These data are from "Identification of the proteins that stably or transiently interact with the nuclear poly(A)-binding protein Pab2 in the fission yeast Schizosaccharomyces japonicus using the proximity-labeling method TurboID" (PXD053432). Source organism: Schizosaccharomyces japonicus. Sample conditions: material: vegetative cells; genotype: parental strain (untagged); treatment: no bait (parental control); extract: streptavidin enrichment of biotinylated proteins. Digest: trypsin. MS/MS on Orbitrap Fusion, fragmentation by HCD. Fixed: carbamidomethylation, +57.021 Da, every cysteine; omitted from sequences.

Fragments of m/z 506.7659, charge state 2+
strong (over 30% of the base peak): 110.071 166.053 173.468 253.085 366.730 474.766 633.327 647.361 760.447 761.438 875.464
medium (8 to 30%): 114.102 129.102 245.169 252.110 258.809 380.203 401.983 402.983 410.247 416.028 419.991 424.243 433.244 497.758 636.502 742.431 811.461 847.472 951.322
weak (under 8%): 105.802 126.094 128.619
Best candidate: HNKPGLLSM[Oxidation]
Confidence: 0.99
Molecular formula: C43H73N13O13S
Error: +0.1 ppm
Bonds covered: 6 of 8
Organism: Schizosaccharomyces japonicus
Measured neutral mass: 1011.517 Da
Peptide ends: one end was not made by the enzyme
Residues whose order the peaks leave open: P4-L6
Fragment matches: H immonium at 110.071; y1+ at 166.053; b2+ at 252.110; y2+ at 253.085; b3+ at 380.203; b8++ at 424.243; prec-CH4SO++ at 474.766; prec-H2O++ at 497.758; y6+ at 633.327; b6+ at 647.361; b7-H2O+ at 742.431; b7+ at 760.447; y8-CH4SO+ at 811.461; b8+ at 847.472; y8+ at 875.464